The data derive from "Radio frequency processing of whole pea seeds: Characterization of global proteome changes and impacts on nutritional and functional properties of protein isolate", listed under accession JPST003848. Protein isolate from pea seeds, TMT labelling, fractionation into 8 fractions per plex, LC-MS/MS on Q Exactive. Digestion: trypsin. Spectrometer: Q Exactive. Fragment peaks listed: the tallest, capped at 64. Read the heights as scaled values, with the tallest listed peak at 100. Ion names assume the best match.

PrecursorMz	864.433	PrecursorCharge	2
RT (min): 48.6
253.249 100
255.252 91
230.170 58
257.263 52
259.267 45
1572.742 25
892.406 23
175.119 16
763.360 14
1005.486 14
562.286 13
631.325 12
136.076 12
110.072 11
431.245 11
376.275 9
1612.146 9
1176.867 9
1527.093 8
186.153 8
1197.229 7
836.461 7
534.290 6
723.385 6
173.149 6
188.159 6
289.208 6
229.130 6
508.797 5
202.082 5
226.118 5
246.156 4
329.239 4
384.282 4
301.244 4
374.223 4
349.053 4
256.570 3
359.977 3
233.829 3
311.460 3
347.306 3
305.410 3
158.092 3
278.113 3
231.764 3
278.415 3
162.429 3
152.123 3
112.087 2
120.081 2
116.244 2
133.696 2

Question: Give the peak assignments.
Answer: immonium R-NH3 112.087 | immonium Y 136.076 | y1-NH3 158.092 | y1 175.119 | y2-NH3 229.130 | intact tag 230.170 | y2 246.156 | a1 289.208 | b2 374.223 | b3 431.245 | a4 534.290 | b4 562.286 | y6 723.385 | b6 763.360 | y7 836.461 | b7 892.406 | b8 1005.486

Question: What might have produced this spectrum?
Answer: {"[+229.1629]-SGGMSNELYNSIAR": "near certain, 99%"}

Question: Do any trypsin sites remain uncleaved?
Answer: Zero.

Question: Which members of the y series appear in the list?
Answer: y1, y2, y6 and y7.